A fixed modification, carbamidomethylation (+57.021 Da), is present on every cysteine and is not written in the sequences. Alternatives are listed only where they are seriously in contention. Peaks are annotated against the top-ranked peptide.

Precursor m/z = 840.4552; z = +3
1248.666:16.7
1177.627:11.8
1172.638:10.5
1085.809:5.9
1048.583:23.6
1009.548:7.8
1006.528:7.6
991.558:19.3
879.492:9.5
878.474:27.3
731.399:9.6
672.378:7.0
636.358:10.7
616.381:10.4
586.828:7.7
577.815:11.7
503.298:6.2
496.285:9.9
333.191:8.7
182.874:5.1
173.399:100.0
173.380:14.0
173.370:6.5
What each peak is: [(333.191, "y3"), (496.285, "y9 2+"), (503.298, "y5"), (577.815, "b10-H2O 2+"), (586.828, "b10 2+"), (616.381, "y6"), (636.358, "b11 2+"), (731.399, "y7"), (878.474, "y8"), (991.558, "y9"), (1048.583, "y10"), (1172.638, "b10"), (1177.627, "y11"), (1248.666, "y12")]
Interpretation: VLRPQ(deam)EIATYVAEGLFDLGITGR
How sure: fair

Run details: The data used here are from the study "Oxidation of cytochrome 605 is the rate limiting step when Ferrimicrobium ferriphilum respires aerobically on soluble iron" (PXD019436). The biological material was derived from Ferrimicrobium acidiphilum DSM 19497. Proteins were proteolysed with trypsin. Data were collected with HCD fragmentation on Orbitrap Fusion.